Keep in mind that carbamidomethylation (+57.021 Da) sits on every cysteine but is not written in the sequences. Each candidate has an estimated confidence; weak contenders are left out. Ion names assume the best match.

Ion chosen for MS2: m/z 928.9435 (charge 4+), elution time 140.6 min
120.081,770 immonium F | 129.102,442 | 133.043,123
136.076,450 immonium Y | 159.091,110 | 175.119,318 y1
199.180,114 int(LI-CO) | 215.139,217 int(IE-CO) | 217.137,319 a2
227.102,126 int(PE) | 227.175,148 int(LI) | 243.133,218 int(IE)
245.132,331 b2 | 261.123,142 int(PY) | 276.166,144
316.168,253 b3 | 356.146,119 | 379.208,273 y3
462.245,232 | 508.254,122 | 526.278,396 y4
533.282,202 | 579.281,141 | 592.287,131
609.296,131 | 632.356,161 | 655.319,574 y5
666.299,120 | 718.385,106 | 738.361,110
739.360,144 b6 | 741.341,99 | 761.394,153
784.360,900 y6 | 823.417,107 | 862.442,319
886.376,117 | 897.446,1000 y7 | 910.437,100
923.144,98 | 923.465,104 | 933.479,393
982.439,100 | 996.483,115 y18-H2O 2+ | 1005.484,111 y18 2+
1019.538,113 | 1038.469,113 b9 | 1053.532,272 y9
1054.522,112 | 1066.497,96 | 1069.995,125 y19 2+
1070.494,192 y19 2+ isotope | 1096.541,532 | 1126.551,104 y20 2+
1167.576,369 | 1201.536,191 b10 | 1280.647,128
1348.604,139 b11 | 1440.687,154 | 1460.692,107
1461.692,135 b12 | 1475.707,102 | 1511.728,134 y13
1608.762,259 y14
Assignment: MLAPYYNQGYFLIEEGSKPEDVDGVLEEFGFR 99%
Modifications: none; Elemental formula: C171H246N38O53S; Intensity explained: 60%; Cleavages seen: 18 of 31; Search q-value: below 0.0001; From protein: Peroxisomal bifunctional enzyme (Ehhadh, Q9DBM2); Species: Mus musculus; Stretches of unproven order: M1-L2, P4-Y6, N7-G9, E15-K18, E20-D23, G24-V25, G30-F31
Another precursor seems to contribute: DHAIAATTFSCVACLAYATEVAWTR [z=3] - y2 (276.166) | y3 (462.245) | b5 (508.254) | y4 (533.282) | y5 (632.356) | y6 (761.394) | y7 (862.442) | y8 (933.479) | y9 (1096.541) | y10 (1167.576) | y12 (1440.687)

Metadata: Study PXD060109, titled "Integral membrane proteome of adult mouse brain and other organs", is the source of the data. Sample organism: Mus musculus. Recorded for this sample: genotype: wild type; material: intestine; extract: integral membrane fraction (carbonate-extracted); time: adult. Digestion: trypsin.